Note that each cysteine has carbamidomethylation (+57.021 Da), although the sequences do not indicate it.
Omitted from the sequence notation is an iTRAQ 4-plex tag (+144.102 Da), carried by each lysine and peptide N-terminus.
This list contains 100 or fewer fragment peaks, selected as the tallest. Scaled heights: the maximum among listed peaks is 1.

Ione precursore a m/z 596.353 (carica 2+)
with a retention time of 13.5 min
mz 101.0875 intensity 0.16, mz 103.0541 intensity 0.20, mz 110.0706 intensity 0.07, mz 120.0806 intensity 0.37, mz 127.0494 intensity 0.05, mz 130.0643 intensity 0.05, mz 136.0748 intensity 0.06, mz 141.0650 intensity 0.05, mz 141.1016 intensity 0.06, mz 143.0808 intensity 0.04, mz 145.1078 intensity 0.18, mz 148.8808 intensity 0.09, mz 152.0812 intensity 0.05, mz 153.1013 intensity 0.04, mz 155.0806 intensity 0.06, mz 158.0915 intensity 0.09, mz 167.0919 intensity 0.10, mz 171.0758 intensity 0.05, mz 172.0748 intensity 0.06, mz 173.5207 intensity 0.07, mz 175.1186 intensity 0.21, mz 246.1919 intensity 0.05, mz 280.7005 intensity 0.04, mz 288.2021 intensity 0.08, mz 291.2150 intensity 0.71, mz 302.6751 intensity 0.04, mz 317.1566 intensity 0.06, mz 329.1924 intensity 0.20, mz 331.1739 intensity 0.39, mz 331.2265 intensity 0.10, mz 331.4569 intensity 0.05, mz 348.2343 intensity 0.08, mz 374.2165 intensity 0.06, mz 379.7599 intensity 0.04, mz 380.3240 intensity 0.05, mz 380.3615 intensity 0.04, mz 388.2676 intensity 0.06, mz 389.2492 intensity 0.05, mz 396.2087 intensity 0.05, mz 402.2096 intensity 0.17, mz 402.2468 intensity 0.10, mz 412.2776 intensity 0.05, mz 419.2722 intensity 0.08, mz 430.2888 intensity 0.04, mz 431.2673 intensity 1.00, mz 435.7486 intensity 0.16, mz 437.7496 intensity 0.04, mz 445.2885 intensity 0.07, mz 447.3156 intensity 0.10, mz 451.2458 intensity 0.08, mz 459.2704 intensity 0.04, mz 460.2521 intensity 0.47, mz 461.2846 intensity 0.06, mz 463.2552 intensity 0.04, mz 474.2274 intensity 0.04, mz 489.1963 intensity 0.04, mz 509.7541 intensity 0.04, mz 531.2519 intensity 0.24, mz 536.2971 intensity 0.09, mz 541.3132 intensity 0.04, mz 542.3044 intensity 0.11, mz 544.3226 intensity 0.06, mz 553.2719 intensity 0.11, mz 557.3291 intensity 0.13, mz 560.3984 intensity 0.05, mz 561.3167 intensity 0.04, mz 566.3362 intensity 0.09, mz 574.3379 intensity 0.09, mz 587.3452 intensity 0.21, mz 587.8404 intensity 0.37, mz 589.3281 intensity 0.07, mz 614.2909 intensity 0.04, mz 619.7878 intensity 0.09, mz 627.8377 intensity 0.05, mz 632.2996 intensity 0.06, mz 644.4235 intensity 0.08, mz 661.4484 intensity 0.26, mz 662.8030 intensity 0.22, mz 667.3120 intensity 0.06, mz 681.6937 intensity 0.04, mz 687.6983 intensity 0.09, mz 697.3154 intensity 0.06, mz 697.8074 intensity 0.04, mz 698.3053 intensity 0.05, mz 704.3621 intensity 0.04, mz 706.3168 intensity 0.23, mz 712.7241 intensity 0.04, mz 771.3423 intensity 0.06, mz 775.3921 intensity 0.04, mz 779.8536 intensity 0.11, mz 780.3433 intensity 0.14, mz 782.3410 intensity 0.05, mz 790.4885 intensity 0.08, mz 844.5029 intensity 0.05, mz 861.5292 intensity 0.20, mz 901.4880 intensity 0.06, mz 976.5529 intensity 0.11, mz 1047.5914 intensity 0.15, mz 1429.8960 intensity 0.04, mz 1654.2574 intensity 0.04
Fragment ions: y1 291.2150, y2 447.3156, y3 560.3984, y4 661.4484, y4 2+ 331.2265, y5 790.4885, y6 861.5292, y6 2+ 431.2673, y7 976.5529, b2 331.1739, b3 402.2096, b4 531.2519, b5 632.2996, b7 901.4880, b7 2+ 451.2458, y2-NH3 430.2888, y4-NH3 644.4235, y6-NH3 844.5029, b5-H2O 614.2909, a3 374.2165, parent-H2O 2+ 587.3452, parent-NH3 2+ 587.8404, intact tag 145.1078
Proposed peptide: ADAETLRK (prob. 0.99)
Modified residues: only the fixed ones
Formula: C45[13C]6H90N14[15N]2O16
Theoretical neutral mass: 1190.6863 Da
Explained intensity: 42%
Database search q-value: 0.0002
Source protein: Annexin A5 (ANXA5, P08758)
Residues: 19-26
Taxon: Homo sapiens
Residues the ladder does not order: none

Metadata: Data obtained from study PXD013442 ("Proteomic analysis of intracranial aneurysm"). The biological source of the sample is Homo sapiens. Digest: trypsin. Acquisition details: instrument LTQ Orbitrap, fragmentation HCD.